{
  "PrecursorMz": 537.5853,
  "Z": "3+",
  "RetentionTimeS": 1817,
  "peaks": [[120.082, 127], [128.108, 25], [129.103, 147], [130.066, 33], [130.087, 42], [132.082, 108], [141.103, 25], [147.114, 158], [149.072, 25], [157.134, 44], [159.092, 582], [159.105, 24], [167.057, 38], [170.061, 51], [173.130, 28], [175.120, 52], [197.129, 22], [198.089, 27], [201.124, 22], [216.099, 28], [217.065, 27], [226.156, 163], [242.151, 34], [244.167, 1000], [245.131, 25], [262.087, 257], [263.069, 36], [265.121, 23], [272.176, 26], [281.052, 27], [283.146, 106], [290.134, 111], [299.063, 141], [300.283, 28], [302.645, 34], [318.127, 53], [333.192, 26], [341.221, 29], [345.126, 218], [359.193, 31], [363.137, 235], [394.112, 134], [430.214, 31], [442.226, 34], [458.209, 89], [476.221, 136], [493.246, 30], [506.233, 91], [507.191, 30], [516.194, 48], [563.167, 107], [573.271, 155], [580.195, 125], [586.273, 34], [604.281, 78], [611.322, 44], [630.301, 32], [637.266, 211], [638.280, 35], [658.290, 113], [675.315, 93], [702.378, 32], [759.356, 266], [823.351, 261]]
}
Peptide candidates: {"M[+15.9949]NTLQAIWMM[+15.9949]DPK": "probable"}
Modified residues: oxidation on M1 and oxidation on M10; Chemical formula: C69H111N17O21S3; Precursor error: +2.4 ppm; Share of listed intensity explained: 76%; Backbone bonds with an ion: 11 of 12; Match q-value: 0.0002; Organism: Homo sapiens; Measured neutral mass: 1609.734 Da; Residues whose order the peaks leave open: M1-N2
Peak labels: y_1 (147.114), y_2 (244.167), y_3 (359.193), y_4 (506.233), y_5 (637.266), y_6 (823.351), b_2 (262.087), b_3 (363.137), b_4 (476.221), b_5 (604.281), b_6 (675.315), y_1-H2O (129.103), y_1-NH3 (130.087), y_2-H2O (226.156), y_5-CH4SO (573.271), y_6-CH4SO (759.356), b_2-CH4SO (198.089), b_3-H2O (345.126), b_4-H2O (458.209), b_5-H2O (586.273), b_6-CH4SO (611.322), b_6-NH3 (658.290), int. NT (216.099), int. LQ (242.151), int. WM-CO (290.134), int. WM (318.127), int. MM[+15.9949]D (394.112), int. WMM[+15.9949]D (580.195), W immonium (159.092)

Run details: Origin (species): Homo sapiens. Peptides were generated by digestion with trypsin. Peptides were fragmented with HCD and the spectra were recorded on Q Exactive.